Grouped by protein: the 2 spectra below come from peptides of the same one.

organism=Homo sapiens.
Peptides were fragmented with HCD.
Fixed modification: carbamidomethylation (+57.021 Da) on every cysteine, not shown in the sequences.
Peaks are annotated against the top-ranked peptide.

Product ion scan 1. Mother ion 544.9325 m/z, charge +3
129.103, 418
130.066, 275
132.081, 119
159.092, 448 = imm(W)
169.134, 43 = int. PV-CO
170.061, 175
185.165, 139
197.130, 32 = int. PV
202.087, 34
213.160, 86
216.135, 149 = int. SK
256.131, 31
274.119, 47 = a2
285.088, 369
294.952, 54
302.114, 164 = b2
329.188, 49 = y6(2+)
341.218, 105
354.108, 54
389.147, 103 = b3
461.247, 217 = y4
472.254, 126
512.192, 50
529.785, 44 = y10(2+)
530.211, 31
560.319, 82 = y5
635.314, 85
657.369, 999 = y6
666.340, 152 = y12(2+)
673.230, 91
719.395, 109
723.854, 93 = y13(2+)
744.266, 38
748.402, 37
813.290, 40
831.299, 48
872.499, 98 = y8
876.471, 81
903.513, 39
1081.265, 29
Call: WDSWDASKPVTNAR
Assignment confidence: confident, 99%

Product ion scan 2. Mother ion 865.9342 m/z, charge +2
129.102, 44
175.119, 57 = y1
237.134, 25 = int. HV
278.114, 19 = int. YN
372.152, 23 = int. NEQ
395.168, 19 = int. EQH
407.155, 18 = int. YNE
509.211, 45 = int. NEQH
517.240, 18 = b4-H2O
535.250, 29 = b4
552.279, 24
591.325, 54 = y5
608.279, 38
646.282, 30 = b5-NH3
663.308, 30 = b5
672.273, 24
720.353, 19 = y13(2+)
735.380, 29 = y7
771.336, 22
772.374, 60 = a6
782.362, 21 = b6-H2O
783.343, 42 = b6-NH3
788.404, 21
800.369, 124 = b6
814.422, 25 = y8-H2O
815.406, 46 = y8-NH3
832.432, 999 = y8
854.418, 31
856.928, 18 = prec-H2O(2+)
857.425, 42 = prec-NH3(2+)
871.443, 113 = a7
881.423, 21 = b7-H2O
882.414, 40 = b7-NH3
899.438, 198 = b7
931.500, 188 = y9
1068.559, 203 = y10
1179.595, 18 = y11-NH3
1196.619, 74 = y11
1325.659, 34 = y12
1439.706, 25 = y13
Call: KYNEQHVPGSPFTAR
Assignment confidence: confident, 99%

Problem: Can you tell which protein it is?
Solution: Filamin-A (FLNA, P21333).